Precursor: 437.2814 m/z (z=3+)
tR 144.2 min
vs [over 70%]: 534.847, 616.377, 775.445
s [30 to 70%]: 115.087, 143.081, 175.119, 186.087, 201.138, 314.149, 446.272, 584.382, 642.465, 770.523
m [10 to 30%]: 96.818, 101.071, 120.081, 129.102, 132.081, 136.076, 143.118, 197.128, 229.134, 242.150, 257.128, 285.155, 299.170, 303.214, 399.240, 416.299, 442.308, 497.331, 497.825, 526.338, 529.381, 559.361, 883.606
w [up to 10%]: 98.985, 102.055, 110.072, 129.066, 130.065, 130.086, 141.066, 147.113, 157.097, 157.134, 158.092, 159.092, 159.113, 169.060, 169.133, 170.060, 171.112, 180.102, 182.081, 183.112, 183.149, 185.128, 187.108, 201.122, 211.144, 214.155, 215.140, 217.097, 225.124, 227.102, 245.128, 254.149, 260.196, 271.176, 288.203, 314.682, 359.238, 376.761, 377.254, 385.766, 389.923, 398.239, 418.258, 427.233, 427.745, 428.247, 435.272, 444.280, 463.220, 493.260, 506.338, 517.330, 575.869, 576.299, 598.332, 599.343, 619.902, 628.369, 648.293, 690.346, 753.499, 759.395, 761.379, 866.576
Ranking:
1) AAVGQLQLLIKR 99%
Precursor error: -1.4 ppm | Bond coverage: 11 of 11 | Measured neutral mass: 1308.822 Da
Marked peaks: 175.119: y1, 303.214: y2, 416.299: y3, 529.381: y4, 642.465: y5, 770.523: y6, 385.766: y6 2+, 883.606: y7, 442.308: y7 2+, 506.338: y8 2+, 534.847: y9 2+, 584.382: y10 2+, 389.923: y10 3+, 619.902: y11 2+, 143.081: b2, 242.150: b3, 299.170: b4, 427.233: b5, 158.092: y1-NH3, 753.499: y6-NH3, 377.254: y6-NH3 2+, 866.576: y7-NH3, 497.825: y8-NH3 2+, 526.338: y9-NH3 2+, 575.869: y10-NH3 2+, 559.361: b11-H2O 2+, 115.087: a2, 214.155: a3, 271.176: a4, 129.102: internal-VG-CO, 143.118: internal-AV-CO, 157.097: internal-VG, 171.112: internal-AV, 186.087: internal-GQ, 285.155: internal-VGQ, 398.239: internal-VGQL, 101.071: imm Q

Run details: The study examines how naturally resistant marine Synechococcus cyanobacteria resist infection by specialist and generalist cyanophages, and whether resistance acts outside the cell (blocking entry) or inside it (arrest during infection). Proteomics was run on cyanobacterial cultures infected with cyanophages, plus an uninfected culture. Sample details: organism: Synechococcus; treatment: cyanophage infection. Proteins were cut into peptides with trypsin. The spectra come from Q Exactive, and fragmentation was by HCD.